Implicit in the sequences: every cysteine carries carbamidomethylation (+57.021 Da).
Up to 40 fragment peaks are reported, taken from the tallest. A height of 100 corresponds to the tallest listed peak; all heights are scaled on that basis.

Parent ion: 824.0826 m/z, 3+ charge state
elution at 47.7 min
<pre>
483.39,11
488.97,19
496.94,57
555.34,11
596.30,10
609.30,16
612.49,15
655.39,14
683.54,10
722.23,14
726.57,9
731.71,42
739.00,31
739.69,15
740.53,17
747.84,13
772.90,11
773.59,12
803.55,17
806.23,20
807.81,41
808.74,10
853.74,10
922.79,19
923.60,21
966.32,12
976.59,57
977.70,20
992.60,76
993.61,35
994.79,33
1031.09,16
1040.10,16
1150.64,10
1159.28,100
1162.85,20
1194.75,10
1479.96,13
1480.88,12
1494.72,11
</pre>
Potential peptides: unassigned

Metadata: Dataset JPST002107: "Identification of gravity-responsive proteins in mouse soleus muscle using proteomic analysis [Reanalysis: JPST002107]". The sample derives from Mus musculus. The sample: strain: C57BL/6J; material: soleus muscle; treatment: hypergravity. The enzyme used for digestion was trypsin. Which instrument? LTQ Orbitrap Elite. Expect fragment mass errors of up to 0.5 m/z.